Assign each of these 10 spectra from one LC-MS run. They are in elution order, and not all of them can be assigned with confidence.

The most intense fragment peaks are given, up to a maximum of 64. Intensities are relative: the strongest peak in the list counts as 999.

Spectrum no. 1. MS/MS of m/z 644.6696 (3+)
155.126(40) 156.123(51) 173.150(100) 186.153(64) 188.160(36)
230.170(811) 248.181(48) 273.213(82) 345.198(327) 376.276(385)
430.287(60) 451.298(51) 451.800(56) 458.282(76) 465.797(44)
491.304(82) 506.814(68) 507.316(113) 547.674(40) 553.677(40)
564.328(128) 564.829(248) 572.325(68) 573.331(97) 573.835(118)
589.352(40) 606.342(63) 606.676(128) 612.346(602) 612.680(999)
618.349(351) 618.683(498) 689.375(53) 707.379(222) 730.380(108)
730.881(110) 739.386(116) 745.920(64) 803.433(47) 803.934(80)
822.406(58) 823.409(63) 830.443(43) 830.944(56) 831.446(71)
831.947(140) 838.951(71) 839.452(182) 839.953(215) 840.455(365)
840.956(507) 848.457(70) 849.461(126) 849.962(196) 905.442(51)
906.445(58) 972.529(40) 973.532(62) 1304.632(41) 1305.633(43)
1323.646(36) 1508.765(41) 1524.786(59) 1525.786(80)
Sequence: [+229.1629]-DINK[+229.1629]T[+79.9663]DSEDK[+229.1629], 99%
Error: +0.6 ppm
Fragment assignments:
376.276 → y1
491.304 → y2
707.379 → y4
822.406 → y5
345.198 → b1
458.282 → b2
572.325 → b3
905.442 → y6-H3PO4
506.814 → b5-H3PO4(2+)
564.328 → b6-H3PO4(2+)
430.287 → a2
230.170 → whole tag
906.445 → y6-H3PO4+i

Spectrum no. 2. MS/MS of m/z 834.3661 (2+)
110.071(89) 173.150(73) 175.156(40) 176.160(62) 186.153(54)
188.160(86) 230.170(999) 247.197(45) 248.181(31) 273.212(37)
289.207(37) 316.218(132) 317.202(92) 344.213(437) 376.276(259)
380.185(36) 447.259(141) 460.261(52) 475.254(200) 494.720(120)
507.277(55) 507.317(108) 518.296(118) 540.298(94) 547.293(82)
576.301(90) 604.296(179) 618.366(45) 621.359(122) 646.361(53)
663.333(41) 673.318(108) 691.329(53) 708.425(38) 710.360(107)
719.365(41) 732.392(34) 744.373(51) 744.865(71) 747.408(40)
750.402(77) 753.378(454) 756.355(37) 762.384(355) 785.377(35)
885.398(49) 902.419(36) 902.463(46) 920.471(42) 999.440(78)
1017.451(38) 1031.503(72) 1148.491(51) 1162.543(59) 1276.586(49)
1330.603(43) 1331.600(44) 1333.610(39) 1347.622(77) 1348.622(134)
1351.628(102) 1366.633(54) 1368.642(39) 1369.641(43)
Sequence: [+229.1629]-NMES[+79.9663]M[+15.9949]ENMK[+229.1629], 99%
Error: +0.3 ppm
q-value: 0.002
Fragment assignments:
376.276 → y1
507.317 → y2
621.359 → y3
750.402 → y4
344.213 → b1
475.254 → b2
604.296 → b3
732.392 → y4-H2O
673.318 → b4-H3PO4
316.218 → a1
447.259 → a2
576.301 → a3
785.377 → parent-H3PO4(2+)
230.170 → whole tag

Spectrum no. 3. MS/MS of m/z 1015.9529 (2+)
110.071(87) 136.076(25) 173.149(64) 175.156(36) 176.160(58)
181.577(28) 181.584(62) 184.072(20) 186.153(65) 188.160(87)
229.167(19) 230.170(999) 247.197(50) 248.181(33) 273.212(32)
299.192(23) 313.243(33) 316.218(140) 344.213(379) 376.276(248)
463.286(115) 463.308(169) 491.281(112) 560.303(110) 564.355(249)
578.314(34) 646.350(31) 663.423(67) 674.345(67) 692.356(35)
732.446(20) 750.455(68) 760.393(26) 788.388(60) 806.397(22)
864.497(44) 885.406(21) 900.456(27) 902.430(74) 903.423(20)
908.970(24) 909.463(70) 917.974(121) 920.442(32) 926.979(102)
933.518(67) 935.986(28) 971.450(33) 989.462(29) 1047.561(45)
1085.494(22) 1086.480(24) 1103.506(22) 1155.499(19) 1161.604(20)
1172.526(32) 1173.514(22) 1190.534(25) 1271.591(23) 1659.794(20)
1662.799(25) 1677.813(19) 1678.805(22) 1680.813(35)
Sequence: [+229.1629]-NFS[+79.9663]NNNS[+79.9663]NSVTSK[+229.1629], 65% or [+229.1629]-NFS[+79.9663]NNNSNS[+79.9663]VTSK[+229.1629], 30%
These differ only in where the modification sits.
Fragment assignments for the first candidate:
376.276 → y1
463.308 → y2
564.355 → y3
663.423 → y4
750.455 → y5
864.497 → y6
344.213 → b1
491.281 → b2
732.446 → y5-H2O
933.518 → y7-H3PO4
1047.561 → y8-H3PO4
1161.604 → y9-H3PO4
560.303 → b3-H3PO4
674.345 → b4-H3PO4
788.388 → b5-H3PO4
902.430 → b6-H3PO4
316.218 → a1
463.286 → a2
230.170 → whole tag

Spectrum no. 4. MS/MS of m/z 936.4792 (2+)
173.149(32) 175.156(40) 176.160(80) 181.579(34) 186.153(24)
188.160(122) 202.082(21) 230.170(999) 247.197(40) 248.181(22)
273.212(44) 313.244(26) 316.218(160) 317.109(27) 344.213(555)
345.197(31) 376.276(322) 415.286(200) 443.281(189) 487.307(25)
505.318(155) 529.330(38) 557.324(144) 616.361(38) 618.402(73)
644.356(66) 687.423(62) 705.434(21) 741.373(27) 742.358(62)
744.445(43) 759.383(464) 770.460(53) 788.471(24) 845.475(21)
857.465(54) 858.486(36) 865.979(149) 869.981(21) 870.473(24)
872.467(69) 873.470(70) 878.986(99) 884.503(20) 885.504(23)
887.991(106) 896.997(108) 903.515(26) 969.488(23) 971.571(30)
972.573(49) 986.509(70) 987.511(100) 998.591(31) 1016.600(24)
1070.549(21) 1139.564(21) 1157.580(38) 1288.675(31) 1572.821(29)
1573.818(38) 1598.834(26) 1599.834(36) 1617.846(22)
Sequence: [+229.1629]-NVNSDINT[+79.9663]SIEK[+229.1629], 55% or [+229.1629]-NVNSDINTS[+79.9663]IEK[+229.1629], 45%
These differ only in where the modification sits.
Fragment assignments for the first candidate:
376.276 → y1
505.318 → y2
618.402 → y3
705.434 → y4
344.213 → b1
443.281 → b2
557.324 → b3
644.356 → b4
759.383 → b5
872.467 → b6
986.509 → b7
487.307 → y2-H2O
687.423 → y4-H2O
788.471 → y5-H3PO4
741.373 → b5-H2O
742.358 → b5-NH3
969.488 → b7-NH3
316.218 → a1
415.286 → a2
529.330 → a3
616.361 → a4
202.082 → internal NS
317.109 → internal NSD
230.170 → whole tag
873.470 → b6+i

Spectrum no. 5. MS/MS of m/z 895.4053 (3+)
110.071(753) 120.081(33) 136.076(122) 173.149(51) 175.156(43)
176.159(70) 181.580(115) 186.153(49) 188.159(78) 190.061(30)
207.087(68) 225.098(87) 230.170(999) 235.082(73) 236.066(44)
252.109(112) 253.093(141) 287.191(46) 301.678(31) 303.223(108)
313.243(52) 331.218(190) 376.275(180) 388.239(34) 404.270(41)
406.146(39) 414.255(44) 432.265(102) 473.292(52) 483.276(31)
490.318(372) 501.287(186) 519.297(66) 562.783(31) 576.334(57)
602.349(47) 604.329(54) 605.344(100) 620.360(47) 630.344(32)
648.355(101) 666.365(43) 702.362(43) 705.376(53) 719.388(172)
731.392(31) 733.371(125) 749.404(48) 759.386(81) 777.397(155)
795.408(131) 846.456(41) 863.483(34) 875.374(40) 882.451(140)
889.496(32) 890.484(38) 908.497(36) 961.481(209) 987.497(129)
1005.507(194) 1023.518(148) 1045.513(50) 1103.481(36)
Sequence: [+229.1629]-TTSFELDHNGNNY[+79.9663]YNDNK[+229.1629], 75% or [+229.1629]-TTS[+79.9663]FELDHNGNNYYNDNK[+229.1629], 20%
These differ only in where the modification sits.
Fragment assignments for the first candidate:
376.275 → y1
490.318 → y2
605.344 → y3
719.388 → y4
882.451 → y5
331.218 → b1
432.265 → b2
519.297 → b3
666.365 → b4
795.408 → b5
908.497 → b6
1023.518 → b7
473.292 → y2-NH3
702.362 → y4-NH3
414.255 → b2-H2O
501.287 → b3-H2O
648.355 → b4-H2O
777.397 → b5-H2O
890.484 → b6-H2O
1005.507 → b7-H2O
303.223 → a1
404.270 → a2
225.098 → internal DH-CO
252.109 → internal HN
253.093 → internal DH
110.071 → imm(H)
120.081 → imm(F)
136.076 → imm(Y)
230.170 → whole tag

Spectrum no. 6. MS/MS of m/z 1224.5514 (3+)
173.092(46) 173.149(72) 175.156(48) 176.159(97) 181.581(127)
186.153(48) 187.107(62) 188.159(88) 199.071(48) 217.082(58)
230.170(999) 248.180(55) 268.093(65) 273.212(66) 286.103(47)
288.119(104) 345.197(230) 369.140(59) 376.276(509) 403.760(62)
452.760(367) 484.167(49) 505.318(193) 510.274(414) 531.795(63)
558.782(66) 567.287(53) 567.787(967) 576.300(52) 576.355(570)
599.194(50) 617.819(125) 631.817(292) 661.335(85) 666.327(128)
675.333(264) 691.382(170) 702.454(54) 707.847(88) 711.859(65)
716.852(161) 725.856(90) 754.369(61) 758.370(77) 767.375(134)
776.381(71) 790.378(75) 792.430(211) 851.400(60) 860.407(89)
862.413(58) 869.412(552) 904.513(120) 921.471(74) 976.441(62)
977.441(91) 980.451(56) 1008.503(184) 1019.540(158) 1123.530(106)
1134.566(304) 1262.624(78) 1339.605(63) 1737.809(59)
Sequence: [+229.1629]-DK[+229.1629]SDDDQSTTADVLS[+79.9663]TDTDDSETDAEK[+229.1629], 60% or [+229.1629]-DK[+229.1629]SDDDQSTTADVLST[+79.9663]DTDDSETDAEK[+229.1629], 30%
These differ only in where the modification sits.
Fragment assignments for the first candidate:
376.276 → y1
505.318 → y2
576.355 → y3
691.382 → y4
792.430 → y5
921.471 → y6
1008.503 → y7
1123.530 → y8
1339.605 → y10
345.197 → b1
702.454 → b2
904.513 → b4
452.760 → b4(2+)
1019.540 → b5
510.274 → b5(2+)
1134.566 → b6
567.787 → b6(2+)
1262.624 → b7
631.817 → b7(2+)
675.333 → b8(2+)
725.856 → b9(2+)
776.381 → b10(2+)
1737.809 → b12
869.412 → b12(2+)
976.441 → y16-H3PO4(2+)
558.782 → b6-H2O(2+)
666.327 → b8-H2O(2+)
716.852 → b9-H2O(2+)
767.375 → b10-H2O(2+)
860.407 → b12-H2O(2+)
173.092 → internal TA
199.071 → internal TD-H2O
217.082 → internal TD
288.119 → internal TAD
230.170 → whole tag

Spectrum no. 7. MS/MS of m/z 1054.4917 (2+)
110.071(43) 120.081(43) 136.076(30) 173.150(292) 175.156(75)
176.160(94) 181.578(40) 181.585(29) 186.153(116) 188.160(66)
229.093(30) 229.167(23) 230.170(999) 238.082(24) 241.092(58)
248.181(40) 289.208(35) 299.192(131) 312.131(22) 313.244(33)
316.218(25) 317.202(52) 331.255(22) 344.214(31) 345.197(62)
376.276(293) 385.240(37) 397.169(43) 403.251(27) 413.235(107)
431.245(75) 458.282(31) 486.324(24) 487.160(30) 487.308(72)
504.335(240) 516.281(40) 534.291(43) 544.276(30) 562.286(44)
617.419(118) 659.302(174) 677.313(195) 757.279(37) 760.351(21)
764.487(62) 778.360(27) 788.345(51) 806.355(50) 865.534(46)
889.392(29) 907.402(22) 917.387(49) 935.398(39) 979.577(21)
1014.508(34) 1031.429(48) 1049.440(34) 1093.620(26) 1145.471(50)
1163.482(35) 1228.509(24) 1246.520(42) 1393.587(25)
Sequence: [+229.1629]-S[+79.9663]NMDEENNTFIQK[+229.1629], 98%
Error: -0.5 ppm
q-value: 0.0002
Fragment assignments:
376.276 → y1
504.335 → y2
617.419 → y3
764.487 → y4
865.534 → y5
979.577 → y6
1093.620 → y7
397.169 → b1
757.279 → b4
486.324 → y2-H2O
487.308 → y2-NH3
413.235 → b2-H3PO4
544.276 → b3-H3PO4
659.302 → b4-H3PO4
788.345 → b5-H3PO4
917.387 → b6-H3PO4
1031.429 → b7-H3PO4
1145.471 → b8-H3PO4
1246.520 → b9-H3PO4
1393.587 → b10-H3PO4
120.081 → imm(F)
230.170 → whole tag

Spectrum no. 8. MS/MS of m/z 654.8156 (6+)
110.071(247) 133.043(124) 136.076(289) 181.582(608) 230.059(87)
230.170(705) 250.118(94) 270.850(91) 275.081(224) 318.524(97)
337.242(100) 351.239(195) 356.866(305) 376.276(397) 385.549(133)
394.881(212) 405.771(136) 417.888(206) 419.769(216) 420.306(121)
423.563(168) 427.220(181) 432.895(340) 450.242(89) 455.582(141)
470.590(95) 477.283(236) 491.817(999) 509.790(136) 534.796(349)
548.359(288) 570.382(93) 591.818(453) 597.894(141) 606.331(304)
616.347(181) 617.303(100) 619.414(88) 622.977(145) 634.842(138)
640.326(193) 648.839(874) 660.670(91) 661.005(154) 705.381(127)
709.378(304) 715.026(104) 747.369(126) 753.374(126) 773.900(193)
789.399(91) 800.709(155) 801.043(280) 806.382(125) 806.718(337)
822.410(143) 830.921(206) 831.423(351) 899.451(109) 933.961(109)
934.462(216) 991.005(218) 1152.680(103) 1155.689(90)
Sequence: [+229.1629]-NK[+229.1629]HDDNNIC[+57.0215]NYLS[+79.9663]HNEGENVIEREDK[+229.1629], 55% or [+229.1629]-NK[+229.1629]HDDNNIC[+57.0215]NY[+79.9663]LSHNEGENVIEREDK[+229.1629], 40%
These differ only in where the modification sits.
Fragment assignments for the first candidate:
376.276 → y1
509.790 → y6(2+)
616.347 → y8(2+)
709.378 → y10(2+)
773.900 → y11(2+)
830.921 → y12(2+)
899.451 → y13(2+)
351.239 → b2(2+)
419.769 → b3(2+)
477.283 → b4(2+)
318.524 → b4(3+)
534.796 → b5(2+)
356.866 → b5(3+)
591.818 → b6(2+)
394.881 → b6(3+)
648.839 → b7(2+)
432.895 → b7(3+)
705.381 → b8(2+)
470.590 → b8(3+)
822.410 → y12-NH3(2+)
933.961 → y14-H3PO4(2+)
640.326 → b7-NH3(2+)
275.081 → internal C[+57.0215]N
110.071 → imm(H)
133.043 → imm(C(cam))
136.076 → imm(Y)
230.170 → whole tag
831.423 → y12(2+)+i
934.462 → y14-H3PO4(2+)+i

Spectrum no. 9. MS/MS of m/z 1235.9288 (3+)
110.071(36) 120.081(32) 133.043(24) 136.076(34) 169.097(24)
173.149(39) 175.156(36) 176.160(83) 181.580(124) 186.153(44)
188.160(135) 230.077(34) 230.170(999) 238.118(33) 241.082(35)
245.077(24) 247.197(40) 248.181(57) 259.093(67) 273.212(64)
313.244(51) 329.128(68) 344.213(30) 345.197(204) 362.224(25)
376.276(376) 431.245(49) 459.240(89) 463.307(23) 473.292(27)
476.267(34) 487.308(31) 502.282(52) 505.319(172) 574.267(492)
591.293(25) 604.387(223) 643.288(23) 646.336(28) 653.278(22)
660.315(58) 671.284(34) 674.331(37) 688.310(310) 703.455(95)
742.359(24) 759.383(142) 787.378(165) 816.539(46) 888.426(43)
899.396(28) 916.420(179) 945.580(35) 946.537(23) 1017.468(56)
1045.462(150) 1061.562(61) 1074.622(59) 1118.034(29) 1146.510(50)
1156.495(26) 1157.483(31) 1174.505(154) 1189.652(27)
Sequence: [+229.1629]-DNDNVEEEPAC[+57.0215]FLK[+229.1629]DT[+79.9663]TDEELVVEK[+229.1629], 55% or [+229.1629]-DNDNVEEEPAC[+57.0215]FLK[+229.1629]DTT[+79.9663]DEELVVEK[+229.1629], 45%
These differ only in where the modification sits.
Fragment assignments for the first candidate:
376.276 → y1
505.319 → y2
604.387 → y3
703.455 → y4
816.539 → y5
945.580 → y6
473.292 → y6(2+)
1074.622 → y7
1189.652 → y8
345.197 → b1
459.240 → b2
574.267 → b3
688.310 → b4
787.378 → b5
916.420 → b6
1045.462 → b7
1174.505 → b8
1118.034 → b15(2+)
487.308 → y2-H2O
671.284 → b4-NH3
899.396 → b6-NH3
1156.495 → b8-H2O
1157.483 → b8-NH3
431.245 → a2
660.315 → a4
759.383 → a5
888.426 → a6
1017.468 → a7
1146.510 → a8
169.097 → internal PA
230.077 → internal ND
241.082 → internal EE-H2O
245.077 → internal DE
259.093 → internal EE
329.128 → internal PAC[+57.0215]
946.537 → internal PAC[+57.0215]FLK[+229.1629]
120.081 → imm(F)
133.043 → imm(C(cam))
230.170 → whole tag

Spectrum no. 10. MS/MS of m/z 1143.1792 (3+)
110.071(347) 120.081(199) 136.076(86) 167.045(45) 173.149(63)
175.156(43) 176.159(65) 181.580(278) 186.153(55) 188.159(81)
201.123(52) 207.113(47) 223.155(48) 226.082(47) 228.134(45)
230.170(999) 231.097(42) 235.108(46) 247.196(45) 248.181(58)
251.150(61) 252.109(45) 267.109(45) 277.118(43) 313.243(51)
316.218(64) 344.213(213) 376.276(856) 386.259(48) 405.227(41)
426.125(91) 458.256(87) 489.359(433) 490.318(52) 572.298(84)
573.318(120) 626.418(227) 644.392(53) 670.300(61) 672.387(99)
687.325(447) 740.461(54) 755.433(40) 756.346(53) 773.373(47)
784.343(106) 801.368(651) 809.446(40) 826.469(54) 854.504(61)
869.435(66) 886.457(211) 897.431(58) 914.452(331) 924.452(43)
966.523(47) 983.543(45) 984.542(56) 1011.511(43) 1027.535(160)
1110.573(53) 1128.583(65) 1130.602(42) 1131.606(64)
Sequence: [+229.1629]-NNNDNILTS[+79.9663]NS[+79.9663]GSDDISFFENNHIK[+229.1629], 20% or [+229.1629]-NNNDNILTSNS[+79.9663]GS[+79.9663]DDISFFENNHIK[+229.1629], 20% or [+229.1629]-NNNDNILTS[+79.9663]NSGS[+79.9663]DDISFFENNHIK[+229.1629], 15% or [+229.1629]-NNNDNILTSNS[+79.9663]GSDDIS[+79.9663]FFENNHIK[+229.1629], 10%
These differ only in where the modification sits.
Fragment assignments for the first candidate:
376.276 → y1
489.359 → y2
626.418 → y3
740.461 → y4
854.504 → y5
983.543 → y6
344.213 → b1
458.256 → b2
572.298 → b3
687.325 → b4
801.368 → b5
914.452 → b6
1027.535 → b7
1128.583 → b8
966.523 → y6-NH3
670.300 → b4-NH3
784.343 → b5-NH3
897.431 → b6-NH3
1110.573 → b8-H2O
316.218 → a1
773.373 → a5
886.457 → a6
201.123 → internal IS
207.113 → internal SF-CO
223.155 → internal HI-CO
228.134 → internal NI
235.108 → internal SF
251.150 → internal HI
252.109 → internal NH
277.118 → internal FE
110.071 → imm(H)
120.081 → imm(F)
230.170 → whole tag

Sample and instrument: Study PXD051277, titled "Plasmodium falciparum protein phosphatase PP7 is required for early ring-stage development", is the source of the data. The sample originates from Plasmodium falciparum 3D7. Sample details: strain: 3D7 DiCre PP7-HA:loxP; material: schizonts (saponin-lysed parasite pellet); medium: RPMI 1640 with Albumax II in human erythrocytes; extract: SMOAC phosphopeptide enrichment, basic reversed-phase fractionation; tmt channels: vehicle (DMSO) vs rapamycin-induced PP7 disruption, 5 each; fraction: fraction 4. The enzyme used for digestion was trypsin. The measurements used Orbitrap Eclipse as the mass spectrometer and HCD for fragmentation.